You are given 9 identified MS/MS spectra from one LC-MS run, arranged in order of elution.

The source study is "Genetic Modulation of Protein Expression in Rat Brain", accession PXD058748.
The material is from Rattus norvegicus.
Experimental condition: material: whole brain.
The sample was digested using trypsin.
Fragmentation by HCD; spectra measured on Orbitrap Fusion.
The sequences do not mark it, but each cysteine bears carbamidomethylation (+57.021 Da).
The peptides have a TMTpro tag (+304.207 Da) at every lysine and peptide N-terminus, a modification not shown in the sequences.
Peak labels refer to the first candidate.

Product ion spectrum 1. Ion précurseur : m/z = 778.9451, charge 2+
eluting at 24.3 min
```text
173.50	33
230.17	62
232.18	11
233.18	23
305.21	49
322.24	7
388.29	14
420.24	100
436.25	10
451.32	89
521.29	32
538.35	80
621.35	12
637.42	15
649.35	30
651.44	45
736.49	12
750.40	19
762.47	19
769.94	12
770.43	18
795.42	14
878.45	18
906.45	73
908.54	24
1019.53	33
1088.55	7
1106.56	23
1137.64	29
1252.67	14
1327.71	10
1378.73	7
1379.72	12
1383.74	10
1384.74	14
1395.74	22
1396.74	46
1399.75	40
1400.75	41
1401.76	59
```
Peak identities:
451.32 → y(1) +K
538.35 → y(2) +S
651.44 → y(3) +L
908.54 → y(5) +EQ
1137.64 → y(7) +TQ
420.24 → b(1) +D
521.29 → b(2) +T
649.35 → b(3) +Q
906.45 → b(5) +EQ
1019.53 → b(6) +L
1106.56 → b(7) +S
762.47 → y(4)-NH3
1088.55 → b(7)-H2O
621.35 → a(3)
878.45 → a(5)
769.94 → precursor-H2O²⁺
770.43 → precursor-NH3²⁺
305.21 → intact tag
Sequence: DTQEQLSK
How sure: 99%
Chemical formula: C54[13C]14H115N13[15N]4O23
Share of listed intensity explained: 58%

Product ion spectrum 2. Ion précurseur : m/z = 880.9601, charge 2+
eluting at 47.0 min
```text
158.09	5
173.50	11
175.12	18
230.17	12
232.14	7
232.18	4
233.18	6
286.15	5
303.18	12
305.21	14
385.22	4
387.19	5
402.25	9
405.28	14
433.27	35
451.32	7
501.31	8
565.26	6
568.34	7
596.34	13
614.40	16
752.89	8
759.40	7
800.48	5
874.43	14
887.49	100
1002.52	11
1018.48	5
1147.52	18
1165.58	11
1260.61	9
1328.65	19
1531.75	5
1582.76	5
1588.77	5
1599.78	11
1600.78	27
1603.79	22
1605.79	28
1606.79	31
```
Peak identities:
175.12 → y(1) +R
232.14 → y(2) +G
303.18 → y(3) +A
402.25 → y(4) +V
501.31 → y(5) +V
614.40 → y(6) +I
887.49 → y(9) +GSE
1002.52 → y(10) +D
1165.58 → y(11) +Y
1328.65 → y(12) +Y
433.27 → b(1) +Q
596.34 → b(2) +Y
759.40 → b(3) +Y
874.43 → b(4) +D
1018.48 → b(6) +GS
1147.52 → b(7) +E
1260.61 → b(8) +I
158.09 → y(1)-NH3
286.15 → y(3)-NH3
385.22 → y(4)-NH3
405.28 → a(1)
568.34 → a(2)
387.19 → int GSEI
305.21 → intact tag
Sequence: QYYDGSEIVVAGR
How sure: 99%
Chemical formula: C72[13C]7H122N18[15N]2O25
Share of listed intensity explained: 65%

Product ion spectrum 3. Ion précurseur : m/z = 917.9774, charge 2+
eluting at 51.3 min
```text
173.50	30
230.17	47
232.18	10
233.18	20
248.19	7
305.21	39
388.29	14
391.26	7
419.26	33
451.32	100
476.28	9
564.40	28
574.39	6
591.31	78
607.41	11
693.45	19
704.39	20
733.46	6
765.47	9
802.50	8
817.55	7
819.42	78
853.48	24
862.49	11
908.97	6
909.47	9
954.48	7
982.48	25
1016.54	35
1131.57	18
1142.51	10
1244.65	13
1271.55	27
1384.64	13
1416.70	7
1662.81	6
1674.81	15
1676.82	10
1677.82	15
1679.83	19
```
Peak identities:
451.32 → y(1) +K
564.40 → y(2) +L
693.45 → y(3) +E
853.48 → y(4) +C
1016.54 → y(5) +Y
1131.57 → y(6) +D
1244.65 → y(7) +I
1416.70 → y(9) +GD
419.26 → b(1) +N
476.28 → b(2) +G
591.31 → b(3) +D
704.39 → b(4) +I
819.42 → b(5) +D
982.48 → b(6) +Y
1142.51 → b(7) +C
1271.55 → b(8) +E
1384.64 → b(9) +L
391.26 → a(1)
954.48 → a(6)
908.97 → precursor-H2O²⁺
909.47 → precursor-NH3²⁺
305.21 → intact tag
Sequence: NGDIDYCELK
How sure: 99%
Chemical formula: C67[13C]14H129N15[15N]4O26S
Share of listed intensity explained: 71%

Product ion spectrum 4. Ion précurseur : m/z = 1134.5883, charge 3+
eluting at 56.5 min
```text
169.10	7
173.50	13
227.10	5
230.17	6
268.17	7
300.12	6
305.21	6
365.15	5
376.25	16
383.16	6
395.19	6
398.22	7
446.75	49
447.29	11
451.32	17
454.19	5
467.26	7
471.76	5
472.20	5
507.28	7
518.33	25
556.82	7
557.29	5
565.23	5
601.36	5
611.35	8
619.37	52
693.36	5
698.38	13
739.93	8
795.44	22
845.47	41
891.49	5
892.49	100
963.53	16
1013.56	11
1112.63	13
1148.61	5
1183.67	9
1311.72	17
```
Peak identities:
451.32 → y(1) +K
611.35 → y(2) +C
698.38 → y(3) +S
795.44 → y(4) +P
398.22 → y(4)²⁺
892.49 → y(5) +P
446.75 → y(5)²⁺
963.53 → y(6) +A
1148.61 → y(8) +GQ
376.25 → b(1) +A
447.29 → b(2) +A
518.33 → b(3) +A
619.37 → b(4) +T
845.47 → b(6) +PE
1013.56 → b(8) +PA
1112.63 → b(9) +V
1183.67 → b(10) +A
1311.72 → b(11) +Q
601.36 → b(4)-H2O
169.10 → int PA
227.10 → int PE
268.17 → int PAV
300.12 → int PDS
395.19 → int PEPA
467.26 → int PAVAQ
472.20 → int PDSTA
305.21 → intact tag
Sequence: AAATPEPAVAQPDSTALEGATGQAPPSCK
How sure: 99%
Chemical formula: C133[13C]14H239N35[15N]4O50S
Share of listed intensity explained: 86%

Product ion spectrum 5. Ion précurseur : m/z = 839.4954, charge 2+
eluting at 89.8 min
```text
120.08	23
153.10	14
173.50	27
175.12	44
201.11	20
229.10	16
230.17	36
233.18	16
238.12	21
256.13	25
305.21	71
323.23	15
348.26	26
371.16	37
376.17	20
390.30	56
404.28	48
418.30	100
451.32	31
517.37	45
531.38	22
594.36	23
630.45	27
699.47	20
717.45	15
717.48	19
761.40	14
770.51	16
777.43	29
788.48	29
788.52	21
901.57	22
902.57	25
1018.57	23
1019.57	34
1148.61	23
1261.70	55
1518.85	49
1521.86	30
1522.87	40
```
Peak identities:
175.12 → y(1) +R
777.43 → y(7)
1018.57 → y(10) +GAI
418.30 → b(1) +I
531.38 → b(2) +L
717.45 → b(4) +EG
788.48 → b(5) +A
901.57 → b(6) +I
390.30 → a(1)
238.12 → int PGT-H2O
256.13 → int PGT
120.08 → imm F
305.21 → intact tag
Sequence: ILEGAIPGTFVTR
How sure: 99%
Chemical formula: C71[13C]7H129N17[15N]2O21
Share of listed intensity explained: 39%

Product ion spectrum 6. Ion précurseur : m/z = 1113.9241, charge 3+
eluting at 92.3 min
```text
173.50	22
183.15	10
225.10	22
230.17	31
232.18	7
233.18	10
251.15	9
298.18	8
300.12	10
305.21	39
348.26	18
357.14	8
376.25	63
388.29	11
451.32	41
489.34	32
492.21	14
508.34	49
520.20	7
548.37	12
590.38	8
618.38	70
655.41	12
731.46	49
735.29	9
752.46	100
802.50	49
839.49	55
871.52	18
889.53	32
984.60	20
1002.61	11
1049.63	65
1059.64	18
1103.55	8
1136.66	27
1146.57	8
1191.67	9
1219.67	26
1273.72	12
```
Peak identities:
451.32 → y(1) +K
508.34 → y(2) +G
655.41 → y(3) +F
752.46 → y(4) +P
839.49 → y(5) +S
1049.63 → y(7) +PI
1136.66 → y(8) +S
1273.72 → y(9) +H
376.25 → b(1) +A
489.34 → b(2) +L
618.38 → b(3) +E
731.46 → b(4) +L
802.50 → b(5) +A
889.53 → b(6) +S
1002.61 → b(7) +L
1059.64 → b(8) +G
1219.67 → b(9) +C
871.52 → b(6)-H2O
984.60 → b(7)-H2O
348.26 → a(1)
590.38 → a(3)
1191.67 → a(9)
225.10 → int HS
251.15 → int IH
298.18 → int SPI
300.12 → int PSD
357.14 → int PSDG
520.20 → int PSDGY
305.21 → intact tag
Sequence: ALELASLGCPSDGYTNIHSPISPFGK
How sure: 99%
Chemical formula: C137[13C]14H237N33[15N]4O45S
Share of listed intensity explained: 86%

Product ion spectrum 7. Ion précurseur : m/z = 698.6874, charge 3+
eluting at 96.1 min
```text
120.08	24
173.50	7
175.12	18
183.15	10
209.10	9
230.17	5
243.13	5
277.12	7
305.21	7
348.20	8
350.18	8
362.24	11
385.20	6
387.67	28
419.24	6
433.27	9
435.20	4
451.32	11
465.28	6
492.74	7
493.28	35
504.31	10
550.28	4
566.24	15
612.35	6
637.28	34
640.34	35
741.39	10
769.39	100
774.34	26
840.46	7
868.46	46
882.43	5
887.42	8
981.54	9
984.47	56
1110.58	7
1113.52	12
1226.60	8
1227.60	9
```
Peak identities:
175.12 → y(1) +R
435.20 → y(3) +ME
566.24 → y(4) +M
637.28 → y(5) +A
774.34 → y(6) +H
387.67 → y(6)²⁺
887.42 → y(7) +L
984.47 → y(8) +P
492.74 → y(8)²⁺
1113.52 → y(9) +E
1226.60 → y(10) +L
362.24 → b(1) +G
493.28 → b(2) +M
640.34 → b(3) +F
769.39 → b(4) +E
868.46 → b(5) +V
981.54 → b(6) +L
1110.58 → b(7) +E
465.28 → a(2)
612.35 → a(3)
741.39 → a(4)
840.46 → a(5)
209.10 → int HA
243.13 → int LE
277.12 → int FE
348.20 → int PLH
419.24 → int PLHA
550.28 → int PLHAM
120.08 → imm F
305.21 → intact tag
1227.60 → y(10) iso1
Sequence: GMFEVLEPLHAMMER
How sure: 99%
Chemical formula: C86[13C]7H149N21[15N]2O25S3
Share of listed intensity explained: 89%

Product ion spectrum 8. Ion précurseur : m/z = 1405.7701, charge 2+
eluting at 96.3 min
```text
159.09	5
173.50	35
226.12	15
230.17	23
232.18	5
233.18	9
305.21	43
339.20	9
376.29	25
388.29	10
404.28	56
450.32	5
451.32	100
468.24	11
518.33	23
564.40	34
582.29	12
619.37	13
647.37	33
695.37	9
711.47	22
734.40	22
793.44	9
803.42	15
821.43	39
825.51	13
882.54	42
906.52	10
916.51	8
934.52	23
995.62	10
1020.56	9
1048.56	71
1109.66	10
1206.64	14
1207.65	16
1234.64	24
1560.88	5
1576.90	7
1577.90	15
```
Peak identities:
451.32 → y(1) +K
564.40 → y(2) +I
711.47 → y(3) +F
825.51 → y(4) +N
882.54 → y(5) +G
995.62 → y(6) +I
1109.66 → y(7) +N
1576.90 → y(11)
404.28 → b(1) +V
518.33 → b(2) +N
647.37 → b(3) +E
734.40 → b(4) +S
821.43 → b(5) +S
934.52 → b(6) +L
1048.56 → b(7) +N
1234.64 → b(8) +W
803.42 → b(5)-H2O
916.51 → b(6)-H2O
376.29 → a(1)
619.37 → a(3)
793.44 → a(5)
906.52 → a(6)
1020.56 → a(7)
1206.64 → a(8)
226.12 → int PQ
339.20 → int PQL
468.24 → int PQLE
582.29 → int PQLEN
695.37 → int PQLENI
159.09 → imm W
305.21 → intact tag
1207.65 → a(8) iso1
Sequence: VNESSLNWPQLENIGNFIK
How sure: 99%
Chemical formula: C115[13C]14H202N28[15N]4O37
Share of listed intensity explained: 88%

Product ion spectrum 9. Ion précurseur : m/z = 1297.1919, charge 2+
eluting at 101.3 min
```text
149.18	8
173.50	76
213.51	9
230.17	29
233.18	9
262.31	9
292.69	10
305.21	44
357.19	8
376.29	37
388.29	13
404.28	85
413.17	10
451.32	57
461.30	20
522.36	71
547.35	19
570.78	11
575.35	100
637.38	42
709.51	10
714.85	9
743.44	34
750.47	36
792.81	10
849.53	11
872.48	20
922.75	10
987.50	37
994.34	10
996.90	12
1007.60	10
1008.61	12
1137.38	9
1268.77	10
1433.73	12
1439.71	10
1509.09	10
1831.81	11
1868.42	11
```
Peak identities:
451.32 → y(1) +K
522.36 → y(2) +A
637.38 → y(3) +D
750.47 → y(4) +I
849.53 → y(5) +V
1007.60 → y(7) +SA
404.28 → b(1) +V
461.30 → b(2) +G
575.35 → b(3) +N
743.44 → b(5) +PA
872.48 → b(6) +E
987.50 → b(7) +D
1439.71 → b(11)
376.29 → a(1)
547.35 → a(3)
413.17 → int PAED
305.21 → intact tag
1008.61 → y(7) iso1
Sequence: VGNPAEDFGTFFSAVIDAK
How sure: 99%
Chemical formula: C107[13C]14H183N23[15N]4O35
Share of listed intensity explained: 68%